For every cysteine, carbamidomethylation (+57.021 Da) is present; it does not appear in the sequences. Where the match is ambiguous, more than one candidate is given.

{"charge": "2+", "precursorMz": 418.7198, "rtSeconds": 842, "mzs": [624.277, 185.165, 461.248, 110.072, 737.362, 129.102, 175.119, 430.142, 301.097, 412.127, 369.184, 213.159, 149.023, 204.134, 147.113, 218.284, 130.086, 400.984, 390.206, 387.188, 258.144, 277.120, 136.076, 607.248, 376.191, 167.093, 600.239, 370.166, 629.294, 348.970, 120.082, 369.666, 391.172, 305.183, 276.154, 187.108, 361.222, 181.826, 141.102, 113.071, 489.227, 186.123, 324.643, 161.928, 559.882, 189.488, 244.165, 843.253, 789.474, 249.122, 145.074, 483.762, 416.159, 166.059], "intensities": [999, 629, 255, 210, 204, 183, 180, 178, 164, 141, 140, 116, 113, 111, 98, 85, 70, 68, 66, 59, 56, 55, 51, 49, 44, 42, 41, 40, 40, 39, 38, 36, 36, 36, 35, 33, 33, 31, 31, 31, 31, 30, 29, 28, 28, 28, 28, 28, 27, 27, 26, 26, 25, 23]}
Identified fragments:
  175.119 y1
  390.206 y3
  461.248 y4
  624.277 y5
  737.362 y6
  369.184 y6^2
  213.159 b2
  376.191 b3
  607.248 y5-NH3
  185.165 a2
  277.120 int. IM(diox)
Candidates:
1. VIM(diox)ATNR (90%)
Mods: dioxidation on M3; Molecular formula: C33H61N11O12S; Calculated monoisotopic mass: 835.4222 Da; Precursor error: +3.4 ppm; Bonds covered: 5 of 6; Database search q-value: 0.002; Neutral mass: 835.425 Da; Order not fixed by the main ion series: T5-N6

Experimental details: Biological source: Homo sapiens. The digesting enzyme was trypsin. Fragmentation: HCD; instrument: Q Exactive.